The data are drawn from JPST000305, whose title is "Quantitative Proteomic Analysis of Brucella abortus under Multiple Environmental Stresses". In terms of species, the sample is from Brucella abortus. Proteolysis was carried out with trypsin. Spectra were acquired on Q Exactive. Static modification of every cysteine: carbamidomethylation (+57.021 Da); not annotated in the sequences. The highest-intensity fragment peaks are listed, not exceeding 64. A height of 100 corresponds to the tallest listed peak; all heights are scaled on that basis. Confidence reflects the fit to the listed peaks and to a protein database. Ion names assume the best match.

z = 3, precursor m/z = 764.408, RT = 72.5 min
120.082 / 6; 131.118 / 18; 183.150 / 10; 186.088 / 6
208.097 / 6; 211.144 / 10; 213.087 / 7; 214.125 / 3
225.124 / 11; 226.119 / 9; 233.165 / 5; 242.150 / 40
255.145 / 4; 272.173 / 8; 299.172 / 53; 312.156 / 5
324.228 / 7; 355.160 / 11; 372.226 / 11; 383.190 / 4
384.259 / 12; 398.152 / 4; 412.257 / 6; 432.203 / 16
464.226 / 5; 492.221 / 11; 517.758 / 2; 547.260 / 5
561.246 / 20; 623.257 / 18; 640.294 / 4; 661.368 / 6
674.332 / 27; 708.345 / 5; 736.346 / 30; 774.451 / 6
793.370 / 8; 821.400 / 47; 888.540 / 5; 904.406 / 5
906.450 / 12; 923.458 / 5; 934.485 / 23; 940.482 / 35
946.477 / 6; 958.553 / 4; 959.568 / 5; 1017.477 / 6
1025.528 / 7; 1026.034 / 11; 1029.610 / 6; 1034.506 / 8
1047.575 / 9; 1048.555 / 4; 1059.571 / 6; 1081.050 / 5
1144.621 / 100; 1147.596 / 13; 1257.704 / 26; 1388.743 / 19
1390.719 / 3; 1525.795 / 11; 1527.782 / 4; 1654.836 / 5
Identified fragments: y9 at 1144.621 | b3 at 299.172 | y6 at 821.400 | b2 at 242.150 | y15^2 at 940.482 | internal PQEHML at 736.346 | y5 at 674.332 | y10 at 1257.704 | y7 at 934.485 | y4 at 561.246 | y11 at 1388.743 | y3 at 432.203 | b10 at 1147.596 | a4 at 384.259 | y17^2 isotope at 1026.034 | b2-NH3 at 225.124 | internal PQE at 355.160 | y12 at 1525.795 | internal PQEH at 492.221 | internal IP at 211.144 | internal IP-CO at 183.150 | internal PQ at 226.119 | y8 at 1047.575 | y2 at 272.173 | b9 at 1034.506 | y17^2 at 1025.528 | internal LPL at 324.228 | internal QG at 186.088 | b9-NH3 at 1017.477 | b4 at 412.257 | immonium F at 120.082 | y18-NH3^2 at 1081.050 | y13 at 1654.836 | y2-NH3 at 255.145 | internal EHM at 398.152 | b9^2 at 517.758
Rank 1: IQGIPQEHMLPLLFIECPR
Confidence: 0.99
Modifications: only the fixed ones
Formula: C104H167N27O27S2
Monoisotopic mass: 2290.1966 Da
Precursor neutral mass: 2290.202 Da